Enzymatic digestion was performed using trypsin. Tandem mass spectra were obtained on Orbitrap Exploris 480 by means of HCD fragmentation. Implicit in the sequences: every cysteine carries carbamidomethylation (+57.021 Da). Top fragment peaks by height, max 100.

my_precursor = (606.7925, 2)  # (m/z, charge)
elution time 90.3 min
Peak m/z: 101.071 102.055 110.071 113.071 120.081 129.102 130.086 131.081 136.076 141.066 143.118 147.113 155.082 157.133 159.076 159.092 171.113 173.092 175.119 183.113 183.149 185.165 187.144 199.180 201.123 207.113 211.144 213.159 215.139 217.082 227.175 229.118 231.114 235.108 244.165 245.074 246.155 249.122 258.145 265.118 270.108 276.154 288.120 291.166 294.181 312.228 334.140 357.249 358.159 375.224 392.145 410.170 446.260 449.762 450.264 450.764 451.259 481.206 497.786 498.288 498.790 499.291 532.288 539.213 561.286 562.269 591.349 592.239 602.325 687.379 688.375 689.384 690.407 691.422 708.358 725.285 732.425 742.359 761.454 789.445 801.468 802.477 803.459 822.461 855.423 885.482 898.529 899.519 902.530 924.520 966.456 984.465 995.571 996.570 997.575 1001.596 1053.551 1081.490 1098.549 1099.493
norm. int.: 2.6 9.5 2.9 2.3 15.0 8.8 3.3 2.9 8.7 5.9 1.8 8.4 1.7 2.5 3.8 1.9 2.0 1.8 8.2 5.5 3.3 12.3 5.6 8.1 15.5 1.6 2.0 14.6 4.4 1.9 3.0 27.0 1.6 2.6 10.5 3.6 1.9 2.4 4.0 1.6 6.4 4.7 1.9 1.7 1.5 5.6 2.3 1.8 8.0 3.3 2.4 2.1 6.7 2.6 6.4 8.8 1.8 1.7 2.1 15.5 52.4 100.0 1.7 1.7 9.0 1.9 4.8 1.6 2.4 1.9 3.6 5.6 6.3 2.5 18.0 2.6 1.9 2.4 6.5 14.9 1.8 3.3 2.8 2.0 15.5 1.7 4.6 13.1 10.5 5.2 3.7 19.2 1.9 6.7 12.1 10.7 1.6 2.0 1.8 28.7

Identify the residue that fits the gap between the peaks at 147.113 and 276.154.
Subtraction gives 129.041, which matches the residue mass of glutamate (E) (129.043).

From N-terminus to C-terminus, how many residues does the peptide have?
10 residues in total.

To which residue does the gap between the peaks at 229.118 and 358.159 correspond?
The spacing of 129.041 matches glutamate (E), whose residue mass is 129.043.

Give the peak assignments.
Imm-E at 102.06 | Imm-F at 120.08 | y1-H2O at 129.10 | y1-NH3 at 130.09 | y1 at 147.11 | a2 at 201.12 | b2 at 229.12 | y2-H2O at 258.15 | y2 at 276.15 | internal-FDA at 334.14 | b3 at 358.16 | y3 at 375.22 | internal-DEF at 392.15 | internal-FFD at 410.17 | y4 at 446.26 | internal-FFDA at 481.21 | internal-DEFF at 539.21 | y5 at 561.29 | y6 at 708.36 | y7 at 855.42 | y8-H2O at 966.46 | y8 at 984.47 | y9-H2O at 1081.49 | y9 at 1099.49

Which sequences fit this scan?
{"IDEFFDAVEK": "99%"}
Probably co-isolated: GTEYAVSFLPK, 2+, precursor 606.32. Ions: b2 at 159.08 | y2 at 244.17 | b3 at 288.12 | y3 at 357.25 | y5 at 591.35 | y7 at 761.45 | y8 at 924.52